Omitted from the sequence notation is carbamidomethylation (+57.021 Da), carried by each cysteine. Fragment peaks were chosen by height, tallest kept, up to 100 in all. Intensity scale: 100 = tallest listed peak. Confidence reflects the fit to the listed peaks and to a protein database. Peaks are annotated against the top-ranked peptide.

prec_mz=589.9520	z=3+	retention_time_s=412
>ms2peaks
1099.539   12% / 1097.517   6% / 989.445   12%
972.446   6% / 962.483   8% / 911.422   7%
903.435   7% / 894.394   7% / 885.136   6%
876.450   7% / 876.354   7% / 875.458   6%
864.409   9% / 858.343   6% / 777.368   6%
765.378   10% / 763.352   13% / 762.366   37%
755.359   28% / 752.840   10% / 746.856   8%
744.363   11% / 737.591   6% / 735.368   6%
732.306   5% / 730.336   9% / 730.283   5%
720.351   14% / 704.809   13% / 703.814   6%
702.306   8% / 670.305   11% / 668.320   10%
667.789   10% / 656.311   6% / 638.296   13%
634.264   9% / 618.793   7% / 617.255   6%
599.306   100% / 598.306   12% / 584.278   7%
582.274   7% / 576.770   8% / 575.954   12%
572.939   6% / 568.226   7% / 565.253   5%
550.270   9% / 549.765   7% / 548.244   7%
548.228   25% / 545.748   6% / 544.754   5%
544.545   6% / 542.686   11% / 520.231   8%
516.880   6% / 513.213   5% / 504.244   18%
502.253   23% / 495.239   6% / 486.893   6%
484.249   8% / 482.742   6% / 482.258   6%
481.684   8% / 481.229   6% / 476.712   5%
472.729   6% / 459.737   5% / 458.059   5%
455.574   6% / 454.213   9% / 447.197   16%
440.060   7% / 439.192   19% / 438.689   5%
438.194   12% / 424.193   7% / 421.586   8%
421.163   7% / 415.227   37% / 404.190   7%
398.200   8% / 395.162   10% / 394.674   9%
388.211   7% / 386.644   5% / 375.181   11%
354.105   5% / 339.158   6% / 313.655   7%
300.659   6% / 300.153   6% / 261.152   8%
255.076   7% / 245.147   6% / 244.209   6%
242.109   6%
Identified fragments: [(261.15, "y2"), (415.23, "y4"), (502.25, "y5"), (599.31, "y6"), (300.15, "y6++"), (762.37, "y7"), (875.46, "y8"), (962.48, "y9"), (1099.54, "y10"), (550.27, "y10++"), (618.79, "y11++"), (755.36, "y13++"), (447.20, "b7++"), (398.20, "y4-NH3"), (484.25, "y5-H2O"), (582.27, "y6-NH3"), (744.36, "y7-H2O"), (746.86, "y13-NH3++"), (242.11, "b2-NH3"), (394.67, "b6-H2O++"), (876.35, "b7-NH3"), (438.19, "b7-H2O++"), (438.69, "b7-NH3++"), (989.45, "b8-NH3"), (584.28, "precursor-NH3+++")]
Possible sequences:
  SK(carb)CLHHSIYPSPGNK, probability 80%
  (carb)-SKCLHHSIYPSPGNK, probability 5%
Observed mass: 1766.834 Da

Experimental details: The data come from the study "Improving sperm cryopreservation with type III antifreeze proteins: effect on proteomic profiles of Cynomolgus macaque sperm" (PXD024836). Sample conditions: organism: Macaca fascicularis; material: sperm. Proteins were proteolysed with trypsin. MS/MS acquired on timsTOF Pro.